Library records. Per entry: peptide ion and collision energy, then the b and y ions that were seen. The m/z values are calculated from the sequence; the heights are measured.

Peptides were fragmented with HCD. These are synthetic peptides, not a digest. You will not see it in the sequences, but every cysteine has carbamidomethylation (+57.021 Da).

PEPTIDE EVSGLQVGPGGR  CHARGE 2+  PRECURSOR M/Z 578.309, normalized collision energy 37
175.12, 799 (y1)
229.12, 1169 (b2)
232.14, 297 (y2)
289.16, 353 (y3)
316.15, 98 (b3)
335.69, 89 (y7(2+))
373.17, 296 (b4)
386.21, 2939 (y4)
443.24, 10000 (y5)
464.25, 45 (y10(2+))
486.26, 266 (b5)
542.30, 6313 (y6)
614.31, 86 (b6)
670.36, 5542 (y7)
783.45, 1017 (y8)
840.47, 2369 (y9)
927.50, 7104 (y10)
1026.57, 107 (y11)

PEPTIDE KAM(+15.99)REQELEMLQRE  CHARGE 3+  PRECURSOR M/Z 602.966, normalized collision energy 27
148.06, 2194 (y1)
200.14, 441 (b2)
252.14, 268 (b4(2+))
273.16, 490 (y4(2+))
304.16, 1217 (y2)
316.66, 539 (b5(2+))
338.68, 986 (y5(2+))
380.69, 1803 (b6(2+))
432.22, 3967 (y3)
445.21, 5625 (b7(2+))
501.76, 5864 (b8(2+))
545.30, 5352 (y4)
566.28, 6553 (b9(2+))
631.80, 3062 (b10(2+))
676.34, 8955 (y5)
688.34, 1126 (b11(2+))
730.86, 803 (y11(2+))
752.37, 649 (b12(2+))
760.38, 270 (b6)
804.38, 2659 (y12(2+))
805.39, 8359 (y6)
839.90, 10000 (y13(2+))
889.42, 586 (b7)
918.47, 2620 (y7)
1002.50, 344 (b8)
1047.51, 717 (y8)
1131.55, 215 (b9)

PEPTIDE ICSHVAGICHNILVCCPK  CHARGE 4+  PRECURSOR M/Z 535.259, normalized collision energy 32
147.11, 2488 (y1)
244.17, 10000 (y2)
249.61, 511 (b4(2+))
274.12, 886 (b2)
299.14, 1135 (b5(2+))
404.20, 1512 (y3)
417.19, 2488 (b11(3+))
454.89, 521 (b12(3+))
498.21, 3545 (b4)
564.23, 2888 (y4)
568.26, 455 (b10(2+))
570.79, 1724 (y9(2+))
593.29, 1516 (y15(3+))
622.30, 1190 (y16(3+))
625.28, 4863 (b11(2+))
650.80, 1239 (y10(2+))
663.30, 3916 (y5)
664.64, 400 (b17(3+))
668.32, 821 (b6)
675.65, 8188 (y17(3+))
681.82, 2133 (b12(2+))
707.34, 383 (y11(2+))
725.34, 1359 (b7)
735.85, 2299 (y12(2+))
738.37, 1037 (b13(2+))
771.37, 5933 (y13(2+))
776.38, 5220 (y6)
820.91, 1899 (y14(2+))
889.46, 2159 (y7)
1003.51, 2432 (y8)
1140.57, 688 (y9)

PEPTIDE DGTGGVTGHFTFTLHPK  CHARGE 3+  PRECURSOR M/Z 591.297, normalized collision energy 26
147.11, 126 (y1)
173.06, 715 (b2)
244.17, 1879 (y2)
274.10, 1235 (b3)
298.18, 32 (y5(2+))
331.12, 155 (b4)
381.22, 230 (y3)
388.15, 169 (b5)
487.21, 105 (b6)
494.31, 166 (y4)
495.77, 211 (y8(2+))
564.30, 432 (y9(2+))
592.81, 745 (y10(2+))
595.36, 450 (y5)
643.34, 3311 (y11(2+))
692.87, 1236 (y12(2+))
721.38, 3916 (y13(2+))
742.42, 776 (y6)
749.89, 10000 (y14(2+))
764.86, 58 (b15(2+))
800.42, 1464 (y15(2+))
828.93, 195 (y16(2+))
843.47, 956 (y7)
990.54, 713 (y8)
1127.60, 57 (y9)

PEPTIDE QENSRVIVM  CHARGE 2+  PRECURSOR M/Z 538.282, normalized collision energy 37
150.06, 10000 (y1)
249.13, 4744 (y2)
258.11, 2915 (b2)
308.15, 1094 (b5(2+))
309.19, 1141 (y5(2+))
357.68, 1133 (b6(2+))
463.76, 2844 (b8(2+))
615.28, 3081 (b5)
714.35, 3264 (b6)
818.46, 7397 (y7)
827.44, 4229 (b7)
947.50, 4019 (y8)

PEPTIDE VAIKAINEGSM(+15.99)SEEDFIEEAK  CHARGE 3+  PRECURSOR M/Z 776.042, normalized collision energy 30
147.11, 7798 (y1)
171.11, 9072 (b2)
218.15, 6738 (y2)
284.20, 2903 (b3)
347.19, 4890 (y3)
476.24, 9771 (y4)
483.33, 2825 (b5)
589.32, 5503 (y5)
596.41, 5586 (b6)
736.39, 3000 (y6)
851.41, 7598 (y7)
980.46, 10000 (y8)
1196.53, 7578 (y10)

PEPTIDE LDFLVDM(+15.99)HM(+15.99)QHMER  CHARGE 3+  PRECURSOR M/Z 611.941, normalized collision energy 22
229.12, 2800 (b2)
376.19, 2267 (b3)
489.27, 679 (b4)
566.23, 1503 (y8(2+))
588.34, 433 (b5)
623.74, 3545 (y9(2+))
673.28, 9697 (y10(2+))
729.82, 5283 (y11(2+))
803.35, 10000 (y12(2+))
860.87, 5479 (y13(2+))

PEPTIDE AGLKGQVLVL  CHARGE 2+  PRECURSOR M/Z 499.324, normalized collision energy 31
129.07, 32 (b2)
132.10, 1379 (y1)
231.17, 2327 (y2)
242.15, 125 (b3)
278.17, 271 (b6(2+))
327.70, 536 (b7(2+))
344.25, 53 (y3)
370.24, 865 (b4)
384.24, 227 (b8(2+))
427.27, 205 (b5)
555.32, 2888 (b6)
654.39, 10000 (b7)
767.48, 7104 (b8)
866.55, 762 (b9)